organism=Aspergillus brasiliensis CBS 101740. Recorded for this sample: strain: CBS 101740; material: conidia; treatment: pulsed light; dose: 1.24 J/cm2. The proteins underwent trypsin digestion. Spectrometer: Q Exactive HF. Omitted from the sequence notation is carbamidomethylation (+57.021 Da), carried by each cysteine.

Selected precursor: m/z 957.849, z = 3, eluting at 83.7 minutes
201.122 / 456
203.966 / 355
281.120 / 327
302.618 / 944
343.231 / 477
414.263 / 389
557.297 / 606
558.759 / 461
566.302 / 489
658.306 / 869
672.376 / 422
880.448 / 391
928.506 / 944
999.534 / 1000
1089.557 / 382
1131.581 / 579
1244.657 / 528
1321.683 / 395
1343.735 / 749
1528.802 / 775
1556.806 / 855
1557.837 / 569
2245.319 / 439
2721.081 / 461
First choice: TSSTRGDIVTLLVTEGELAGQTIDAPVK 0.90
PTMs: none
Chemical formula: C123H211N33O45
Calculated monoisotopic mass: 2870.5237 Da
Intensity explained: 62%
Backbone bonds with an ion: 8 of 27
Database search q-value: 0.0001
Protein match: Transcription elongation factor SPT5 (ASPBRDRAFT_605513, A0A1L9UHM2)
Assignments: 201.122 (int. VT); 343.231 (y3); 414.263 (y4); 557.297 (b11-H2O²⁺); 566.302 (b11²⁺); 672.376 (b13²⁺); 880.448 (b17²⁺); 928.506 (y9); 999.534 (y10); 1131.581 (b11); 1244.657 (b12); 1343.735 (b13); 1528.802 (y15); 1556.806 (b15-NH3)